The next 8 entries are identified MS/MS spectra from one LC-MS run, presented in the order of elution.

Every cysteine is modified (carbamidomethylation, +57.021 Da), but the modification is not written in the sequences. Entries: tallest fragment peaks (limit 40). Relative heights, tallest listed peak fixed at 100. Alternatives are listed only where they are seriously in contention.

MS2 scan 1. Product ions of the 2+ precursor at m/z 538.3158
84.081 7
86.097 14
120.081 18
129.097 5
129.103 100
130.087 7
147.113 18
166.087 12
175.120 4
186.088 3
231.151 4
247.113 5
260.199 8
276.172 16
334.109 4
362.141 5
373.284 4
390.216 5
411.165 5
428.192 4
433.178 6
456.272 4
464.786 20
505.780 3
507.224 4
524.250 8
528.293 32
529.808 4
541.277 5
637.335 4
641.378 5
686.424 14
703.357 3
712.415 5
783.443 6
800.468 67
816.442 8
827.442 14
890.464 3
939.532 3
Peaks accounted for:
y1 +K	147.113
y2 +I	260.199
y3 +L	373.284
y7	686.424
y8 +N	800.468
y9²⁺ +K	464.786
b2 +FK	276.172
b3 +N	390.216
b7	703.357
b8 +L	816.442
y1-H2O	129.103
y1-NH3	130.087
y8-NH3	783.443
y9-NH3²⁺	456.272
parent-NH3²⁺	529.808
NA internal	186.088
imm. K-NH3	84.081
imm. L/I	86.097
imm. F	120.081
Leading candidate: FKNGNAALIK
Probability: 0.99
Probably mixed in: VM[+15.9949]DAIPQQR [z=2] - y1 175.120, b2 247.113, b3 362.141, b4 433.178, y4 528.293, y5 641.378, y6 712.415, y7 827.442

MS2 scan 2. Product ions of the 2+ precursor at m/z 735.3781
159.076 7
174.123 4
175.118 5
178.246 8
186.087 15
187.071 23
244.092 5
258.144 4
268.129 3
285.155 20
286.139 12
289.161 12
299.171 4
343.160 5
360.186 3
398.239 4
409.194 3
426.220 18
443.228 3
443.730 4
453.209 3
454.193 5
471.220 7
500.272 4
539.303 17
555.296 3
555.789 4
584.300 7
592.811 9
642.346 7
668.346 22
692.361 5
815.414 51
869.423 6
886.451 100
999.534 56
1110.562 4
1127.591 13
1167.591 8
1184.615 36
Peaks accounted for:
y1 +R	175.118
y2 +N	289.161
y3 +H	426.220
y4 +I	539.303
y5 +E	668.346
y6 +F	815.414
y7 +A	886.451
y7²⁺	443.730
y8 +I	999.534
y8²⁺	500.272
y9 +Q	1127.591
y10 +G	1184.615
y10²⁺	592.811
y11²⁺ +V	642.346
b2 +GE	187.071
b3 +V	286.139
b4 +G	343.160
b5 +Q	471.220
b6 +I	584.300
y3-NH3	409.194
y7-NH3	869.423
y9-NH3	1110.562
y9-H2O²⁺	555.296
y9-NH3²⁺	555.789
y10-NH3	1167.591
b3-H2O	268.129
b5-H2O	453.209
b5-NH3	454.193
a2	159.076
a3	258.144
a5	443.228
GQ internal	186.087
VGQ internal	285.155
GQI internal	299.171
VGQI internal	398.239
Leading candidate: GEVGQIAFEIHNR
Probability: 0.99

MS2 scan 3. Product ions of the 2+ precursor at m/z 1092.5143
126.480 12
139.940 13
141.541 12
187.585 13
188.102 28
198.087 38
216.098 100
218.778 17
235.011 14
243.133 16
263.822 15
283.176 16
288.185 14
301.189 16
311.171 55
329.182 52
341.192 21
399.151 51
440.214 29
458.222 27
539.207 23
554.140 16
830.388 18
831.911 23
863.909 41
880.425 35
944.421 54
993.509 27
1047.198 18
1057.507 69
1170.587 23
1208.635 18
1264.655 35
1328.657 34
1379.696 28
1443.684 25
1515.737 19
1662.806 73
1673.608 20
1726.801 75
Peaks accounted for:
y3 +HGK	341.192
y7	830.388
y8 +N	944.421
y9 +I	1057.507
y10 +I	1170.587
y12 +GT	1328.657
y13 +D	1443.684
y16 +PDA	1726.801
y16²⁺	863.909
b2 +NT	216.098
b3 +I	329.182
b4 +E	458.222
y8-CH4SO	880.425
y9-CH4SO	993.509
y12-CH4SO	1264.655
y16-CH4SO	1662.806
b2-H2O	198.087
b3-H2O	311.171
b4-H2O	440.214
a2	188.102
a3	301.189
IE internal	243.133
PDAD internal	399.151
Leading candidate: NTIEPDADGTIINNVM[+15.9949]EHGK
Probability: 0.99

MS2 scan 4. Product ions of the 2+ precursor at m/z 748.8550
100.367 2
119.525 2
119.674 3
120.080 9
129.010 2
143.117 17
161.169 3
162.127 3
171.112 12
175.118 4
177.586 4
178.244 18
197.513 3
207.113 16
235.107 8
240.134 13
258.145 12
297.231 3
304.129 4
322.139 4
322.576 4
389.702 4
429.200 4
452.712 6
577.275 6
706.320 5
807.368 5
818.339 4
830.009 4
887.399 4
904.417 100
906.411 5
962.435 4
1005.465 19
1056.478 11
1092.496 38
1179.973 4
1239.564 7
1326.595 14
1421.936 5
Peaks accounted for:
y1 +R	175.118
y4 +ICE	577.275
y5 +E	706.320
y6 +T	807.368
y7 +P	904.417
y7²⁺	452.712
y8 +T	1005.465
y9 +S	1092.496
y10 +F	1239.564
y11 +S	1326.595
b2 +GI	171.112
b3 +S	258.145
y7-NH3	887.399
b3-H2O	240.134
a2	143.117
SF-CO internal	207.113
SF internal	235.107
SFS-H2O internal	304.129
SFS internal	322.139
TPTE internal	429.200
imm. F	120.080
Leading candidate: GISFSTPTEICER
Probability: 0.99

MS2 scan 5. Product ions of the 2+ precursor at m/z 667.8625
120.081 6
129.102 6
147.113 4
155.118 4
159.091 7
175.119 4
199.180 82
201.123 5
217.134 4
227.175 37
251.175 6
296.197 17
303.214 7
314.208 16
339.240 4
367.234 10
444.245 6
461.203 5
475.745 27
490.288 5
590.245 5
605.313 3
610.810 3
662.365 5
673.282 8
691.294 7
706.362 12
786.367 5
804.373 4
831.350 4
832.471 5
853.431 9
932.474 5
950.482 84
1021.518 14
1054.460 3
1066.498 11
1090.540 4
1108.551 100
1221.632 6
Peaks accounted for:
y1 +K	147.113
y4 +ETI	490.288
y5 +D	605.313
y6 +T	706.362
y7 +F	853.431
y8 +P	950.482
y8²⁺	475.745
y9 +A	1021.518
y10 +S	1108.551
y11 +I	1221.632
b2 +II	227.175
b3 +S	314.208
y1-H2O	129.102
y8-H2O	932.474
y10-H2O	1090.540
b3-H2O	296.197
b4-H2O	367.234
a2	199.180
IS internal	201.123
PFTD internal	461.203
PFTDE internal	590.245
PFTDET internal	691.294
imm. F	120.081
Leading candidate: IISAPFTDETIK
Probability: 0.99

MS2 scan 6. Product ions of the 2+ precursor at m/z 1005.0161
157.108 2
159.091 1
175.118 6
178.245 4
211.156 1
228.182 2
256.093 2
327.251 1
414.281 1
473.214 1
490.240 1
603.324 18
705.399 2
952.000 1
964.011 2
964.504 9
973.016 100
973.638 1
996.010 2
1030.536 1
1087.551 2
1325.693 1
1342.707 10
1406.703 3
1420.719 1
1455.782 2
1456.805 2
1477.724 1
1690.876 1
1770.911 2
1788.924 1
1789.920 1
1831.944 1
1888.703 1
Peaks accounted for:
y1 +R	175.118
y3 +WE	490.240
y4 +L	603.324
y8	1030.536
y9 +G	1087.551
y12 +AYV	1420.719
b13	1406.703
y1-H2O	157.108
y3-NH3	473.214
y16-CH4SO	1788.924
b13-CH4SO	1342.707
b16-CH4SO	1770.911
a2	228.182
a3	327.251
parent-CH4SO²⁺	973.016
parent-H2O²⁺	996.010
imm. W	159.091
y16-CH4SO isotope	1789.920
Leading candidate: RVVSM[+15.9949]AYVGNVVDLWER
Probability: 0.90

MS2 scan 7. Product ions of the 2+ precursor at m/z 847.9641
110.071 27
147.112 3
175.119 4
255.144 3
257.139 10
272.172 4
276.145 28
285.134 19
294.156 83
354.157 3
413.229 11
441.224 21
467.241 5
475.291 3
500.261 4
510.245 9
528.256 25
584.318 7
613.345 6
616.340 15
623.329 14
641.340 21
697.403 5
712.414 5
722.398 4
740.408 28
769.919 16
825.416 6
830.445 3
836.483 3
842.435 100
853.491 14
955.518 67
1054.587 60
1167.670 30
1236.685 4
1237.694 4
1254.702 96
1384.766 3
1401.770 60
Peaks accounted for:
y1 +R	175.119
y2 +P	272.172
y6	616.340
y8 +PE	842.435
y9 +L	955.518
y10 +V	1054.587
y11 +L	1167.670
y12 +S	1254.702
y13 +F	1401.770
y14²⁺ +H	769.919
b3 +GVH	294.156
b4 +F	441.224
b5 +S	528.256
b6 +L	641.340
b7 +V	740.408
b8 +L	853.491
y2-NH3	255.144
y8-NH3	825.416
y12-H2O	1236.685
b3-H2O	276.145
b5-H2O	510.245
b6-H2O	623.329
b7-H2O	722.398
a4	413.229
a5	500.261
a6	613.345
a7	712.414
HF-CO internal	257.139
HF internal	285.134
imm. H	110.071
y12-H2O isotope	1237.694
Leading candidate: GVHFSLVLPEGSLSPR
Probability: 0.99

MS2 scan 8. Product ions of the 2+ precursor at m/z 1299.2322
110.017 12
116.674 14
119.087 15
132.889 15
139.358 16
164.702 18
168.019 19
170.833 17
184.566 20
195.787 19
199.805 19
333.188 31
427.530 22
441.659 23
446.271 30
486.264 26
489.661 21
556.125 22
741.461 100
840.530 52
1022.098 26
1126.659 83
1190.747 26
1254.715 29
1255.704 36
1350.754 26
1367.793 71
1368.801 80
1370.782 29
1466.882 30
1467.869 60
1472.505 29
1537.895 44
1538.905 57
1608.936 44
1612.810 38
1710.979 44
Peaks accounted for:
y3 +ASR	333.188
y4 +L	446.271
y7 +PVV	741.461
y8 +V	840.530
y11 +GTQ	1126.659
y12 +Q	1254.715
y13 +L	1367.793
y14 +V	1466.882
y15 +A	1537.895
y16 +A	1608.936
y13-NH3	1350.754
y13 isotope	1368.801
y15 isotope	1538.905
Leading candidate: AITLFAAAETAAVLQGTQVPVVLASR
Probability: 0.90

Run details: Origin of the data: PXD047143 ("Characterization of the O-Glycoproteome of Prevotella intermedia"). The origin of the sample is Prevotella intermedia ATCC 25611 = DSM 20706. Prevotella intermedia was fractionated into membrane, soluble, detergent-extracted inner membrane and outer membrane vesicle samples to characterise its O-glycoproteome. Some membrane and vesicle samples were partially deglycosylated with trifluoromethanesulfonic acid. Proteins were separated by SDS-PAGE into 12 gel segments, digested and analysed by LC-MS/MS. Proteins were subjected to digestion with trypsin. Instrument of acquisition: Orbitrap Fusion Lumos.